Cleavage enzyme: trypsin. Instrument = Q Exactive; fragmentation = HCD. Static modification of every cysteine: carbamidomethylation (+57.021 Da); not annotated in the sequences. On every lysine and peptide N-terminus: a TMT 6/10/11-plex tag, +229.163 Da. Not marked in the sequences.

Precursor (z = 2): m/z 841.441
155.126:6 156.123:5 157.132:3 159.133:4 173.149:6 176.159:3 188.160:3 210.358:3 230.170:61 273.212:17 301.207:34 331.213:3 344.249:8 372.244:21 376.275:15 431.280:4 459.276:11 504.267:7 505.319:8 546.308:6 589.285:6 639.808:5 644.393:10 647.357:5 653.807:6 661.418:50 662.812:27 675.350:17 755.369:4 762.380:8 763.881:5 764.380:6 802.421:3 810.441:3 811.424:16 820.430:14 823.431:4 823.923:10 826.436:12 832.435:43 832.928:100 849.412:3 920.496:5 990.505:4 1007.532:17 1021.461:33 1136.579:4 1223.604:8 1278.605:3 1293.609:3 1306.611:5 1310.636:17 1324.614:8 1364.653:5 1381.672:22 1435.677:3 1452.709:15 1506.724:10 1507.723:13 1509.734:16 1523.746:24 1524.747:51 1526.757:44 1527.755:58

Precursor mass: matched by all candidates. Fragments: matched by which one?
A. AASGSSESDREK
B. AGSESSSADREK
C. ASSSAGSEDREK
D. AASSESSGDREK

The answer is D, AASSESSGDREK.

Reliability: 99%
Peak assignments:
mz,ion
376.275,y1
505.319,y2
661.418,y3
920.496,y6
1007.532,y7
504.267,y7^2+
1136.579,y8
1223.604,y9
1310.636,y10
1381.672,y11
301.207,b1
372.244,b2
459.276,b3
546.308,b4
675.350,b5
762.380,b6
849.412,b7
1021.461,b9
589.285,b10^2+
1306.611,b11
653.807,b11^2+
644.393,y3-NH3
990.505,y7-NH3
1293.609,y10-NH3
1364.653,y11-NH3
273.212,a1
344.249,a2
431.280,a3
647.357,a5
1278.605,a11
832.435,precursor-H2O^2+
832.928,precursor-NH3^2+
230.170,whole tag